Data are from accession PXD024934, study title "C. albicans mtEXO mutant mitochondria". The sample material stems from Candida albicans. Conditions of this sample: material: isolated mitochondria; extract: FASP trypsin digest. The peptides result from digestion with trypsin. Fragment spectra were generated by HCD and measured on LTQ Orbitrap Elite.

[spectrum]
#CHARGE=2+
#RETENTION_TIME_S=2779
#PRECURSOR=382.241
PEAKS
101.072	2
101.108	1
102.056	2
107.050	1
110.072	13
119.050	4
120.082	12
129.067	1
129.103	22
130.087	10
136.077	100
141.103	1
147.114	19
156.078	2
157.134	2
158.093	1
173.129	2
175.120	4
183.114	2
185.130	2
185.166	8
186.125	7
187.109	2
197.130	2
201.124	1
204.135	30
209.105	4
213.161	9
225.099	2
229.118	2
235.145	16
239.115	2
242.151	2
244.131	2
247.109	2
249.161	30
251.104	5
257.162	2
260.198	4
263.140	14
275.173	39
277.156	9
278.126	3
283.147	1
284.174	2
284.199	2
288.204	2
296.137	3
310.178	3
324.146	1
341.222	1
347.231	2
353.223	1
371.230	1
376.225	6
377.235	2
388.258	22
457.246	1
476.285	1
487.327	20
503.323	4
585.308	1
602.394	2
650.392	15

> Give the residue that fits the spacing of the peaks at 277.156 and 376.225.
Delta = 99.069; match: valine (V) (residue mass 99.068).

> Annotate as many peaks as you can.
y1 +K 147.11, y2 +G 204.14, y3 +A 275.17, y4 +L 388.26, y5 +V 487.33, y6 +Y 650.39, b2 +IY 277.16, b3 +V 376.23, y1-H2O 129.10, y1-NH3 130.09, y2-H2O 186.13, y2-NH3 187.11, y3-H2O 257.16, y4-NH3 371.23, a2 249.16, internal AG-CO 101.07, internal AG 129.07, internal LA-CO 157.13, internal LA 185.13, internal VL-CO 185.17, internal VL 213.16, internal YV-CO 235.15, internal LAG 242.15, internal YV 263.14, internal VLA 284.20, internal VLAG 341.22, Imm-K 101.11, Imm-Y 136.08

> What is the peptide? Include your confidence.
IYVLAGK (confidence 0.99)